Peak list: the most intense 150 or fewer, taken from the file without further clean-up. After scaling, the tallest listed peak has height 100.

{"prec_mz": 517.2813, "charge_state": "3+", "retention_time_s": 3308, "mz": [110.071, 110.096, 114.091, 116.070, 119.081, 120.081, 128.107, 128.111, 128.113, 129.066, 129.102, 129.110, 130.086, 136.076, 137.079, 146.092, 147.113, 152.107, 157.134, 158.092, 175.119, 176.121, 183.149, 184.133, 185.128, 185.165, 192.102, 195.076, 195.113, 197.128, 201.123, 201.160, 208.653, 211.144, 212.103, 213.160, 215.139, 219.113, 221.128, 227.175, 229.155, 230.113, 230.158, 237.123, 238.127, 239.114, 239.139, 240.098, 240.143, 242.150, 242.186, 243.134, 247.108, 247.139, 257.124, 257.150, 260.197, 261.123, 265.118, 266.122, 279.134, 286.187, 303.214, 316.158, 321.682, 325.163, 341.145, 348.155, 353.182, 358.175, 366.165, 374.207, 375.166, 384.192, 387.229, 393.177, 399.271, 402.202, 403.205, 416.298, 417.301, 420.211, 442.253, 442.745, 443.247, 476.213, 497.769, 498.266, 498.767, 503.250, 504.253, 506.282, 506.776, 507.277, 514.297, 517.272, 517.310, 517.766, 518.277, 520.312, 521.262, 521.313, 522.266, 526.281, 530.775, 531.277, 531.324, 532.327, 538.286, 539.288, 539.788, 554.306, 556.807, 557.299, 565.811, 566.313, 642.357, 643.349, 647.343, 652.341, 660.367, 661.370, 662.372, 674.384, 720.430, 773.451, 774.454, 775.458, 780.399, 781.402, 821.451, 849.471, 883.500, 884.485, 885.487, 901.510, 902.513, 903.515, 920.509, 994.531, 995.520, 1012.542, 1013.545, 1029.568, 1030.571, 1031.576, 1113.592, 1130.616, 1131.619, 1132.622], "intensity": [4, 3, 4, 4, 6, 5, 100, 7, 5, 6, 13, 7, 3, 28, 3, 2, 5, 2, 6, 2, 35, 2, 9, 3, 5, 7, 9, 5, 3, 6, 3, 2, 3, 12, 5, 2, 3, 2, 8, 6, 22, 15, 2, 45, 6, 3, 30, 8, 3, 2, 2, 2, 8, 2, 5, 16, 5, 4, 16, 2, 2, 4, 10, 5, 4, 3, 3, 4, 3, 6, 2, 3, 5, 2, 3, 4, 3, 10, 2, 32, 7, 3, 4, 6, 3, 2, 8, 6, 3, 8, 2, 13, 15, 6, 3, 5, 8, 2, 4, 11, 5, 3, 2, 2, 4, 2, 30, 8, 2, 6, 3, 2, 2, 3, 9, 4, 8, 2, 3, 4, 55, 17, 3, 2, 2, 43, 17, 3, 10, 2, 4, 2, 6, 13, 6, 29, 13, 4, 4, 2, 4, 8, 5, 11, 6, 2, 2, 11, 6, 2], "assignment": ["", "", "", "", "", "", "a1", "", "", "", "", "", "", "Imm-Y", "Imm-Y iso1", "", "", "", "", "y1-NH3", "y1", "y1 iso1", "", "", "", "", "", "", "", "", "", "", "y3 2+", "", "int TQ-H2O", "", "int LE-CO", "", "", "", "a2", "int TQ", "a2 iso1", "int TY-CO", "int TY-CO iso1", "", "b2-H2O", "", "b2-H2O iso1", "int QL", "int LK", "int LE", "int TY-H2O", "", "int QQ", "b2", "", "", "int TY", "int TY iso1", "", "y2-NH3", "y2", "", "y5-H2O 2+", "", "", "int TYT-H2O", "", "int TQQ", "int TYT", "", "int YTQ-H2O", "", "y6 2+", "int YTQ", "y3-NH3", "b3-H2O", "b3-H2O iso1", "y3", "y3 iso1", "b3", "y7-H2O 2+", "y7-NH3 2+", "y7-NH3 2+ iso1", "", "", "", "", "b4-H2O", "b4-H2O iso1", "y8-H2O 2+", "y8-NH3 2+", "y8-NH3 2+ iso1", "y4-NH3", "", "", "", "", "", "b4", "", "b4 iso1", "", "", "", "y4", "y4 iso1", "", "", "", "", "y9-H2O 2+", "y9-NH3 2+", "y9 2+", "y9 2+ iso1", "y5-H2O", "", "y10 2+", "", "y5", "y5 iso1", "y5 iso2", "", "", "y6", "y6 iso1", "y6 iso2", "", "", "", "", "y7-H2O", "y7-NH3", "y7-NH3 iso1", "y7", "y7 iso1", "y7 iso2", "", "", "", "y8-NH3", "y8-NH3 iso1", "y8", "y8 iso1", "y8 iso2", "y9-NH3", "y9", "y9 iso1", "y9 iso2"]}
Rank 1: (ac)-LTYTQQLEDLKR
Match confidence: 0.99
Molecular formula: C68H112N18O23; Mass error: +4.7 ppm; Backbone bonds with an ion: 10 of 11; Source protein: Myosin-7 (MYH7, P12883); Residues: 1306-1317; Species: Homo sapiens; Neutral mass: 1548.822 Da

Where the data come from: Species of origin: Homo sapiens. The sample: clinical group: histologically normal; time: adult; material: heart; extract: SDS-PAGE gel protein fractionation; method: gel fractionation, LTQ Orbitrap Elite; fraction: 08. Enzymatic digestion was performed using trypsin. Method used for fragmentation: HCD.